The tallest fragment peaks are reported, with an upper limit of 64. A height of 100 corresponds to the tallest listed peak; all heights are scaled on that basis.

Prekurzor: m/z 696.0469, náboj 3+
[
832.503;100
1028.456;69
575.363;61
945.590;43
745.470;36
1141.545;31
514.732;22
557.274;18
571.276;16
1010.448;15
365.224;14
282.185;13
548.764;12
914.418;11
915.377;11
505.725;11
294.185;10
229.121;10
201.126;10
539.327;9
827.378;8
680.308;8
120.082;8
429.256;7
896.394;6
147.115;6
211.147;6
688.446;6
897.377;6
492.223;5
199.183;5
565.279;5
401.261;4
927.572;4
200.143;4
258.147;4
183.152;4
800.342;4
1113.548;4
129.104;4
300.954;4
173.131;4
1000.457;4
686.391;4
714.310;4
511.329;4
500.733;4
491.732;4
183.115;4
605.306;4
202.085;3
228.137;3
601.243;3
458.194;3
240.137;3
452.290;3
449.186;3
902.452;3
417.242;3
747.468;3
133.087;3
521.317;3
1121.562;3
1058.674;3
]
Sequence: IDAQHDFSNILSGLPLAFK, probability 0.99
Modifications: none
Molecular formula: C96H148N24O28
Precursor mass error: +14.1 ppm
Explained intensity: 81%
Bonds covered: 14 of 18
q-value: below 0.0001
Protein match: Glutamyl-tRNA(Gln) amidotransferase subunit A (gatA, A0ABM9VA41)
Protein positions: 60-78
Assigned peaks: 832.503 y8 | 1028.456 b9 | 575.363 y5 | 945.590 y9 | 745.470 y7 | 1141.545 b10 | 514.732 b9++ | 571.276 b10++ | 1010.448 b9-H2O | 365.224 y3 | 282.185 internal PLA | 914.418 b8 | 505.725 b9-H2O++ | 294.185 y2 | 229.121 b2 | 201.126 a2 | 827.378 b7 | 680.308 b6 | 120.082 immonium F | 429.256 internal PLAF | 896.394 b8-H2O | 147.115 y1 | 211.147 internal LP | 688.446 y6 | 565.279 b5 | 927.572 y9-H2O | 200.143 internal NI-CO | 258.147 internal LSG | 183.152 internal LP-CO | 1113.548 a10 | 129.104 y1-H2O | 1000.457 a9 | 183.115 y3++ | 202.085 internal SN | 228.137 internal NI | 240.137 internal LSG-H2O | 1058.674 y10

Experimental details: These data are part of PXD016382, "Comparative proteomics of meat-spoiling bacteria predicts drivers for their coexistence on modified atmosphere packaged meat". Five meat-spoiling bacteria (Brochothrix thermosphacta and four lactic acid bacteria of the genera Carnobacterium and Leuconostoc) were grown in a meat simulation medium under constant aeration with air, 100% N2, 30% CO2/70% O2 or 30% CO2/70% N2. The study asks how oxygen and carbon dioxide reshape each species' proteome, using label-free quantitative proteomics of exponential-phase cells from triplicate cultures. The enzyme used for digestion was trypsin. Fragmentation: HCD; instrument: Q Exactive HF-X.